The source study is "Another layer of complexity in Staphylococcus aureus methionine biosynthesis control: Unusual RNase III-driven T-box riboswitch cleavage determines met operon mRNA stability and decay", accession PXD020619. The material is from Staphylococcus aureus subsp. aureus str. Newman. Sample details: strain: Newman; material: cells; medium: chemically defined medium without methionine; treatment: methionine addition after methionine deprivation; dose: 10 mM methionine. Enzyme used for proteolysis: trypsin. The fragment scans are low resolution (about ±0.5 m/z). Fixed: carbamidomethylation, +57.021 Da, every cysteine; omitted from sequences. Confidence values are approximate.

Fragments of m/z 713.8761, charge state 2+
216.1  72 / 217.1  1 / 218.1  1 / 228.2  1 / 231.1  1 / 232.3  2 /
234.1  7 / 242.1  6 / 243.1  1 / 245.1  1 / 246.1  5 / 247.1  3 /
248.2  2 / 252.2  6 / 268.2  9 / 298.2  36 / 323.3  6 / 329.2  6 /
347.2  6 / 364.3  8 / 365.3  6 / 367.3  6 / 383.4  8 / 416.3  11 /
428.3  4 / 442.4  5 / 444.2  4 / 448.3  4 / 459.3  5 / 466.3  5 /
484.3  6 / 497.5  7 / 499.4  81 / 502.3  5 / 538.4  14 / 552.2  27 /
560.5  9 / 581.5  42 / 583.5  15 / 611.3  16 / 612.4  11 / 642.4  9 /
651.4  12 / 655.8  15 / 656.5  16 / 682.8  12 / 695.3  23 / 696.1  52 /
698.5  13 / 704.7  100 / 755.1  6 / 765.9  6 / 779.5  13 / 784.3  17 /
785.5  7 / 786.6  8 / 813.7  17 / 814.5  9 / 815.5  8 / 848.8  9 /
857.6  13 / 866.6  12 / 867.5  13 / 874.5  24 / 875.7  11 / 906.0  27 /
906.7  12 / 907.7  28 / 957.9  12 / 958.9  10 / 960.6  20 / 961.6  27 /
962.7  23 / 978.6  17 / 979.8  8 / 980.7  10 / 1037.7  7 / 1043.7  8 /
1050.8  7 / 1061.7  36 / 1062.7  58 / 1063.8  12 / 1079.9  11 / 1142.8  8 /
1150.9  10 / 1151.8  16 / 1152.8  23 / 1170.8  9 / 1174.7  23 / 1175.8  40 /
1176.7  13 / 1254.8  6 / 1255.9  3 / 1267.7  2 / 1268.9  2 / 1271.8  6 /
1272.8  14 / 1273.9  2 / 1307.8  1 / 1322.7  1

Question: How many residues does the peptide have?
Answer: Its length is 13 residues.

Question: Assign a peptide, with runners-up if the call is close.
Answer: ESMTAQQVGNIIK(+8)
How sure: 0.99

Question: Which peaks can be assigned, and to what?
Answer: 268.2 y2, 364.3 y3-NH3, 502.3 b5-H2O, 552.2 y5, 651.4 y6, 704.7 p-H2O++, 779.5 y7, 907.7 y8, 961.6 y9-NH3, 978.6 y9, 979.8 y9 isotope, 1062.7 y10-NH3, 1063.8 y10-NH3 isotope, 1079.9 y10, 1254.8 b12-H2O, 1255.9 b12-H2O isotope, 1272.8 b12, 1273.9 b12 isotope

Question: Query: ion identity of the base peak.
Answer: The peak at m/z 704.7 is p-H2O++: the whole peptide after loss of water.

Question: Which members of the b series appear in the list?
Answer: b12.

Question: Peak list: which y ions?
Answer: y2, y5, y6, y7, y8, y9 and y10.